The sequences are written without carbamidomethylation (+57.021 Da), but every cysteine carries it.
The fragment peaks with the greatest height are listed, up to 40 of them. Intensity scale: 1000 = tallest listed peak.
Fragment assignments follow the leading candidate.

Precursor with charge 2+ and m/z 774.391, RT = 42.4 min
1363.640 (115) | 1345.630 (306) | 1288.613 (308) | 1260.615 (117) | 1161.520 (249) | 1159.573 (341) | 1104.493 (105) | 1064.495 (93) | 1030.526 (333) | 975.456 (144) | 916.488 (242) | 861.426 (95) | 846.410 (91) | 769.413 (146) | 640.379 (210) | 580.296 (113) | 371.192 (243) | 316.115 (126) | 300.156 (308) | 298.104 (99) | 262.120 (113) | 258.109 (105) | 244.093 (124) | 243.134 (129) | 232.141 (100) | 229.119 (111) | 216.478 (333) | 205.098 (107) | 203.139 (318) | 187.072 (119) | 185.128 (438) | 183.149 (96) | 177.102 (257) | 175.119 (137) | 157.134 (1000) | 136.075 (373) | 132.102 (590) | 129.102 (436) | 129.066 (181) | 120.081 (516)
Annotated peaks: y1 132.102 | y2 203.139 | y9 1064.495 | y12 1363.640 | b2 185.128 | b3 300.156 | b4 371.192 | b6 640.379 | b7 769.413 | b8 916.488 | b9 1030.526 | b10 1159.573 | b10++ 580.296 | b11 1288.613 | b12 1345.630 | a2 157.134 | a11 1260.615 | int. GA 129.066 | int. DA 187.072 | int. ID 229.119 | int. NE 244.093 | int. EGA 258.109 | int. FN 262.120 | int. EEG-H2O 298.104 | int. EEG 316.115 | immonium F 120.081
Top candidate: AIDALREFNEEGAL - 99%
Formula: C67H106N18O24; Theoretical neutral mass: 1546.7627 Da; Explained intensity: 72%; From protein: Heterogeneous nuclear ribonucleoprotein R (HNRNPR, O43390); Taxon: Homo sapiens; Observed mass: 1546.767 Da; Peptide ends: one end was not made by the enzyme; Order not shown by the fragments: A1-I2

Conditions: Species: Homo sapiens. Proteolysis was carried out with trypsin.